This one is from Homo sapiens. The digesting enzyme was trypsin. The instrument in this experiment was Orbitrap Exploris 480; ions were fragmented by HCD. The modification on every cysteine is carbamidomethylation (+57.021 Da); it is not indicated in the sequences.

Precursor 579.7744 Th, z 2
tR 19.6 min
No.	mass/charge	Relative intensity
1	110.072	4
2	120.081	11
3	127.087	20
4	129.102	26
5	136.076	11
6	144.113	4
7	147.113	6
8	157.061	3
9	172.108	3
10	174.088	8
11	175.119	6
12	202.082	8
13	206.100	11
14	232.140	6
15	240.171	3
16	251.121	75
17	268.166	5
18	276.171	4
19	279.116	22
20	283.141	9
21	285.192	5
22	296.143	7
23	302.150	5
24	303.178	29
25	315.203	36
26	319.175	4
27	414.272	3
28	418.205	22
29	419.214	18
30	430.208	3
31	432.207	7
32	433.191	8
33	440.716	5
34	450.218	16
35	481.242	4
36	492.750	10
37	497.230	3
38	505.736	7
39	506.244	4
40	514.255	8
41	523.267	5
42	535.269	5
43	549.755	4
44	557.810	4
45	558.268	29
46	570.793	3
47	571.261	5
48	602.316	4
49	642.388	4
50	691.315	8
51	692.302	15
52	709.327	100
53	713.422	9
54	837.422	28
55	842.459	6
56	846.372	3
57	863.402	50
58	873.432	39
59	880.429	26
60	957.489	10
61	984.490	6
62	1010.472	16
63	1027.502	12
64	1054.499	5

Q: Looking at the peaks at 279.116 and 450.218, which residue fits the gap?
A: The step is 171.102; lysine (K) with carbamylation has residue mass 171.101 and matches it.

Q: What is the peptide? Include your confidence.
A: MFK[+43.0058]QYDAGR 90%

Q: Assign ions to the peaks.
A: 175.12 (y1) | 232.14 (y2) | 303.18 (y3) | 418.21 (y4) | 709.33 (y6) | 880.43 (y7) | 440.72 (y7^2) | 1027.50 (y8) | 514.26 (y8^2) | 279.12 (b2) | 450.22 (b3) | 691.32 (y6-H2O) | 692.30 (y6-NH3) | 863.40 (y7-NH3) | 1010.47 (y8-NH3) | 505.74 (y8-NH3^2) | 432.21 (b3-H2O) | 433.19 (b3-NH3) | 251.12 (a2) | 571.26 (parent-NH3^2) | 319.18 (FK[+43.0058] internal) | 120.08 (imm(F)) | 136.08 (imm(Y))

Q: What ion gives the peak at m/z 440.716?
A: m/z 440.716 is y7^2: the last 7 residues (KQYDAGR), charge 2+.

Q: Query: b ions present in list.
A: b2 and b3.